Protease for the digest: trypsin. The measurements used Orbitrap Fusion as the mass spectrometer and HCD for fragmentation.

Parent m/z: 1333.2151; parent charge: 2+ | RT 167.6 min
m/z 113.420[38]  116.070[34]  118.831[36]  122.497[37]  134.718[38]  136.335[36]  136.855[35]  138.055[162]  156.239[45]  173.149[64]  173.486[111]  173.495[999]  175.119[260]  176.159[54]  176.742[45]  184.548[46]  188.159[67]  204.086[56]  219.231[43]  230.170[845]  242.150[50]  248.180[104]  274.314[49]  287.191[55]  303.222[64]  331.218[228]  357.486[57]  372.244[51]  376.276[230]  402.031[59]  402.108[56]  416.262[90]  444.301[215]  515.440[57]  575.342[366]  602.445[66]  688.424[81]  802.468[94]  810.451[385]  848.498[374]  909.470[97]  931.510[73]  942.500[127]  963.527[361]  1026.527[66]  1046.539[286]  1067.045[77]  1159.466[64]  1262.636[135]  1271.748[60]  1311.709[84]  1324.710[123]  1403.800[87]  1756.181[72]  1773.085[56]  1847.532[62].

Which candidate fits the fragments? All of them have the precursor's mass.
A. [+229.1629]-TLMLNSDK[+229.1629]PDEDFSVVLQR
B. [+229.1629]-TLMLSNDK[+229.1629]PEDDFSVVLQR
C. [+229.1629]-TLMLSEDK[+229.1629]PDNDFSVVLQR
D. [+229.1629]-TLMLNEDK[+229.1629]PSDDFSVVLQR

The answer is D. Counting the matched b and y ions gives 11 for A, 10 for B, 10 for C and 16 for D.

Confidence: high
Assignments: {"175.119": "y(1)", "230.170": "tag ion", "242.150": "int LQ", "303.222": "a(1)", "331.218": "b(1)", "416.262": "y(3)", "444.301": "b(2)", "575.342": "b(3)", "688.424": "b(4)", "802.468": "b(5)", "810.451": "y(12) 2+", "848.498": "y(7)", "909.470": "b(12) 2+", "931.510": "b(6)", "963.527": "y(8)", "1026.527": "b(14) 2+", "1046.539": "b(7)", "1067.045": "b(15)-H2O 2+", "1262.636": "y(11)", "1324.710": "precursor-NH3 2+", "1403.800": "b(8)"}